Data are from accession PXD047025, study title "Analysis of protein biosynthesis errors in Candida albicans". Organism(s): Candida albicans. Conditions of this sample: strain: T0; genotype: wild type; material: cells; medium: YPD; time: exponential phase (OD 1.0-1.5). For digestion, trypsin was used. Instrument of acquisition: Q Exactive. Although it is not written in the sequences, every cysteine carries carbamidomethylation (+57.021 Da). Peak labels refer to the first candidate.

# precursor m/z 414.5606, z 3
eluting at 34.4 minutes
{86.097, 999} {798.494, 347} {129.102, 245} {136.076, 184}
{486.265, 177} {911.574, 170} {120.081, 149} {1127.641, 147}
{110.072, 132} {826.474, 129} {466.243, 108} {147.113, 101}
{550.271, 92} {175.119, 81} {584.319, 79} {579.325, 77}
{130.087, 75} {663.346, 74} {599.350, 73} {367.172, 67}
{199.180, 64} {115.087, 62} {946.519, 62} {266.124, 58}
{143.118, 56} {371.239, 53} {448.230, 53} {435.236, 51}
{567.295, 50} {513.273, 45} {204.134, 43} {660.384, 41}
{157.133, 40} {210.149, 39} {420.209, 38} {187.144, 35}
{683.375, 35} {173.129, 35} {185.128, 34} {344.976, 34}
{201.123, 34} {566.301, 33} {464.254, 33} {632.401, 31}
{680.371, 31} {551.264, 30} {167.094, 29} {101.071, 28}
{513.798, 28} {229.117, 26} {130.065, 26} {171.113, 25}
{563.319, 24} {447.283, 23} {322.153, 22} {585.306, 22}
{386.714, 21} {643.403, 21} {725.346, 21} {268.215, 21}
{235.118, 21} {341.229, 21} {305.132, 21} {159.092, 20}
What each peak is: [(175.119, "y1"), (322.153, "y2"), (435.236, "y3"), (550.271, "y4"), (663.346, "y5"), (266.124, "b2"), (367.172, "b3"), (466.243, "b4"), (579.325, "b5"), (305.132, "y2-17"), (371.239, "y3-64"), (486.265, "y4-64"), (599.350, "y5-64"), (448.230, "b4-18"), (86.097, "immonium L/I"), (101.071, "immonium Q"), (110.072, "immonium H")]
Proposed sequence: HQTVLLDIM(ox)R (high, 99%)
Elemental formula: C53H92N16O16S; Theoretical neutral mass: 1240.6598 Da; Precursor mass error: +0.1 ppm; Share of listed intensity explained: 43%; Bond coverage: 8 of 9; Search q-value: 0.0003; Protein: Large ribosomal subunit protein mL67 (MHR1, Q5A2A2); Taxon: Candida albicans